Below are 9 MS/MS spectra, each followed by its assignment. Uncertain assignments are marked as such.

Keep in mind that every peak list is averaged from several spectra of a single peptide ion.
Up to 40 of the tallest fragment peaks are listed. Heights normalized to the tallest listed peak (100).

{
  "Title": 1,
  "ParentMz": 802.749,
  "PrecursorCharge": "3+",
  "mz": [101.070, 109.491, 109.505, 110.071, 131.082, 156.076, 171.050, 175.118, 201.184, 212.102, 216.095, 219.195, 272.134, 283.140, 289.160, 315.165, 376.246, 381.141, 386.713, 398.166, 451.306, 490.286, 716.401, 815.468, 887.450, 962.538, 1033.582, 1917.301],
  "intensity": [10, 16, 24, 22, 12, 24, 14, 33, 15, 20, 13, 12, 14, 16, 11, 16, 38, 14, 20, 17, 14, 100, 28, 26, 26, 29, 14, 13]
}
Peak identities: y1 = 175.118, y2 = 289.160, y6 = 716.401, y7 = 815.468, y8 = 962.538, y9 = 1033.582, b1 = 376.246, b2 = 490.286, b6 = 887.450, y2-NH3 = 272.134, internal NP = 212.102, internal TN = 216.095, internal PNA = 283.140, internal VTN = 315.165, internal PNAD = 398.166, Q immonium = 101.070
Proposed sequence: (+304.21)-ANPNADASAQQ(+0.98)AFVTNVINR
ID confidence: tentative
Competing matches: (+304.21)-ANPNADASAQ(+0.98)QAFVTNVINR, tentative
Localization is not certain.

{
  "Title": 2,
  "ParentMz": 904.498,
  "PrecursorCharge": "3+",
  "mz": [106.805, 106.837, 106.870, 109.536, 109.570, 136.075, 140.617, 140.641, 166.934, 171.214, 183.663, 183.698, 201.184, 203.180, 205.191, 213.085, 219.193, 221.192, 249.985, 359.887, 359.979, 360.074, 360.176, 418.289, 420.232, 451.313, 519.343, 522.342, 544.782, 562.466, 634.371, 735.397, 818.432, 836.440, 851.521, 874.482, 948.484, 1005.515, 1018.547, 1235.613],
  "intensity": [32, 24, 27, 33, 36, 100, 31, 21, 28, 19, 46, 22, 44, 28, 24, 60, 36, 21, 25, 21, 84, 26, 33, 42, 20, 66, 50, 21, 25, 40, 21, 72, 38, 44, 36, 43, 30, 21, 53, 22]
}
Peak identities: y1 = 451.313, y5 = 851.521, b1 = 418.289, b2 = 519.343, b5 = 874.482, b6 = 1005.515, b8 = 1235.613
Proposed sequence: (+304.21)-LTPEEMTELEAIAQPGFVK(+304.21)
ID confidence: fairly confident

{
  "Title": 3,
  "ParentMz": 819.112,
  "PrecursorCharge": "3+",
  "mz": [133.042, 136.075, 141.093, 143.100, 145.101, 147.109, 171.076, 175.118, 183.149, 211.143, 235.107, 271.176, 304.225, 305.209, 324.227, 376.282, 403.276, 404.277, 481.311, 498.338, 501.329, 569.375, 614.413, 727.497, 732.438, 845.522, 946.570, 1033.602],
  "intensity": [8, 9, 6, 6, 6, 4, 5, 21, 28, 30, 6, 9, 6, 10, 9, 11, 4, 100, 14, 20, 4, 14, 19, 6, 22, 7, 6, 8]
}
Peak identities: y1 = 175.118, y4 = 498.338, y5 = 569.375, y6 = 732.438, y7 = 845.522, y8 = 946.570, y9 = 1033.602, b1 = 404.277, b2 = 501.329, b3 = 614.413, b4 = 727.497, y2-NH3 = 271.176, y4-NH3 = 481.311, a1 = 376.282, internal PI-CO = 183.149, internal PI = 211.143, internal FS = 235.107, internal PII = 324.227, C(cam) immonium = 133.042, Y immonium = 136.075, tag ion = 305.209
Proposed sequence: (+304.21)-VPIIC(+57.02)TGN(+0.98)DFSTLYAPLIR
ID confidence: confident

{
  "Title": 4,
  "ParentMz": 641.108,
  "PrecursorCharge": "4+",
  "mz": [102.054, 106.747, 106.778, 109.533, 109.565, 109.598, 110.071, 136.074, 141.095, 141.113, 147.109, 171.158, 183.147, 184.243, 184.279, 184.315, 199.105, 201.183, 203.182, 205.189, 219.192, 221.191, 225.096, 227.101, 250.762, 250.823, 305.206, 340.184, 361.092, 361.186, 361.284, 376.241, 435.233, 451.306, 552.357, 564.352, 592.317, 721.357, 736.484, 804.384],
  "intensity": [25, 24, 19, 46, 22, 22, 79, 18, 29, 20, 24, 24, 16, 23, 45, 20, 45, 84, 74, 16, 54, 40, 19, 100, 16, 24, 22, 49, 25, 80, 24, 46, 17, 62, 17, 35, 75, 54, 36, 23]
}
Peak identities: y1 = 451.306, y2 = 552.357, y4 = 736.484, b1 = 376.241, b3 = 592.317, b4 = 721.357, b5-H2O = 804.384, internal PEL = 340.184, internal PLSH = 435.233, E immonium = 102.054, H immonium = 110.071, tag ion = 305.206
Proposed sequence: (+304.21)-ATDETPELMPLSHVLATK(+304.21)
ID confidence: fairly confident

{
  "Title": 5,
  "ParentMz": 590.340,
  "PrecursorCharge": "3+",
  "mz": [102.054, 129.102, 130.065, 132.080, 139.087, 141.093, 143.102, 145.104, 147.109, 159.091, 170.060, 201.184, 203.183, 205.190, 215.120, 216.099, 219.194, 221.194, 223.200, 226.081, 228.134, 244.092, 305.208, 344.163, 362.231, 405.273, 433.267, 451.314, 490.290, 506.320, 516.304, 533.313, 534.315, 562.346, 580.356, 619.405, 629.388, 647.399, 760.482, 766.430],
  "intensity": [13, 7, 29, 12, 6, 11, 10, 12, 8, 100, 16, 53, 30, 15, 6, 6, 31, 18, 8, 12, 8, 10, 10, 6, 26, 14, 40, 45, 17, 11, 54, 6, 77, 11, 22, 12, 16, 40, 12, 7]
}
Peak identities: y1 = 451.314, y2 = 580.356, y3 = 766.430, b1 = 362.231, b2 = 433.267, b3 = 534.315, b4 = 647.399, b5 = 760.482, y2-H2O = 562.346, b3-H2O = 516.304, b4-H2O = 629.388, a2 = 405.273, a3 = 506.320, a4 = 619.405, internal NE-CO = 216.099, internal NE-H2O = 226.081, internal LN = 228.134, internal NE = 244.092, E immonium = 102.054, W immonium = 159.091, tag ion = 305.208
Proposed sequence: (+304.21)-GATILNEWEK(+304.21)
ID confidence: confident

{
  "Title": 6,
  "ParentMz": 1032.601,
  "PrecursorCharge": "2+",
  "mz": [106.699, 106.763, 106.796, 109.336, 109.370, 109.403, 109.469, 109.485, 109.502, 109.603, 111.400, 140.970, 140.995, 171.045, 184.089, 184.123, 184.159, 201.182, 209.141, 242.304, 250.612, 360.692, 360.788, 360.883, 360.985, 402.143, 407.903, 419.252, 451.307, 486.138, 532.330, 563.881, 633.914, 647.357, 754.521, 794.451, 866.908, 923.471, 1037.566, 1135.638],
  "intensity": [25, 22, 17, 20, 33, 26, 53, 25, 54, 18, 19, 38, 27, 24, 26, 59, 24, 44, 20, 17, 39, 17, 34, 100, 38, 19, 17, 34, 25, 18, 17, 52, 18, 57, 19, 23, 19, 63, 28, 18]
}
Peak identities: y1 = 451.307, b1 = 419.252, b2 = 532.330, b3 = 647.357, b4 = 794.451, b5 = 923.471, b7 = 1135.638
Proposed sequence: (+304.21)-NLDFELVHVELK(+304.21)
ID confidence: confident

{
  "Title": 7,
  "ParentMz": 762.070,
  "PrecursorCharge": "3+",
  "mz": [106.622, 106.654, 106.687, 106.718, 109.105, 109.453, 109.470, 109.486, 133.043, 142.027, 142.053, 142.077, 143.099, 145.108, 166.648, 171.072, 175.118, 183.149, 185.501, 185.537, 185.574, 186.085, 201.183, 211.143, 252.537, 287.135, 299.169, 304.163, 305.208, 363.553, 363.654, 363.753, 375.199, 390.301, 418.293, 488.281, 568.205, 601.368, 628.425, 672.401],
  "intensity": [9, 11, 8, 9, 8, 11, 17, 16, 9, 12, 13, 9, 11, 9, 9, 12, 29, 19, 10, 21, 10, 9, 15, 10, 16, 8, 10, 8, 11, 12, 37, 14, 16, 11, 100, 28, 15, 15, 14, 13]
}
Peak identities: y1 = 175.118, y2 = 304.163, y3 = 375.199, y4 = 488.281, y5 = 601.368, y6 = 672.401, b1 = 418.293, b3 = 628.425, y2-NH3 = 287.135, a1 = 390.301, C(cam) immonium = 133.043, tag ion = 305.208
Proposed sequence: (+304.21)-IPLFGEFTC(+57.02)QN(+0.98)AILAER
ID confidence: leaning
Competing matches: (+304.21)-IPLFGEFTC(+57.02)Q(+0.98)NAILAER, doubtful
Localization is not certain.

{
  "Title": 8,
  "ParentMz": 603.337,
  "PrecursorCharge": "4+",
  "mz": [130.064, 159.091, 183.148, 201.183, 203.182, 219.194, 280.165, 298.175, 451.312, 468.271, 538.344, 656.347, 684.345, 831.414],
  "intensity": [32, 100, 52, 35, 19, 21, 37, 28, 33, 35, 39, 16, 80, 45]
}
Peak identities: y1 = 451.312, y2 = 538.344, b1 = 468.271, b3 = 684.345, b4 = 831.414, a3 = 656.347, internal PIS-H2O = 280.165, internal PIS = 298.175, W immonium = 159.091
Proposed sequence: (+304.21)-YSEFINFPISLWASK(+304.21)
ID confidence: fairly confident

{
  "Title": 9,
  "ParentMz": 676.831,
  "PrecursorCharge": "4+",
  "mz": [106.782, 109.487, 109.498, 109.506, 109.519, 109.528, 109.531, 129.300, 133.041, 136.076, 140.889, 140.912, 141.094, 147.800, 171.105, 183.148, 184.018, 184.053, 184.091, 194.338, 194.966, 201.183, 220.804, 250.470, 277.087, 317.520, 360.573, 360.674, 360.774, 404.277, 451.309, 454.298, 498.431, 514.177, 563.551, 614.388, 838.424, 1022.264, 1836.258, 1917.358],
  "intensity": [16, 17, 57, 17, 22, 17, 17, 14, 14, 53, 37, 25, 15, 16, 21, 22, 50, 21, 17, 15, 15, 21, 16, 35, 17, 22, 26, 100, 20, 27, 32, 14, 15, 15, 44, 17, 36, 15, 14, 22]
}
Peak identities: y1 = 451.309, y2 = 614.388, b1 = 404.277, b5 = 838.424, y5-H2O(2+) = 454.298, C(cam) immonium = 133.041, Y immonium = 136.076
Proposed sequence: (+304.21)-VFDDGIYC(+57.02)C(+57.02)AGC(+57.02)GTPLYK(+304.21)
ID confidence: tentative

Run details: Sample origin: Arabidopsis thaliana. Method used for fragmentation: HCD.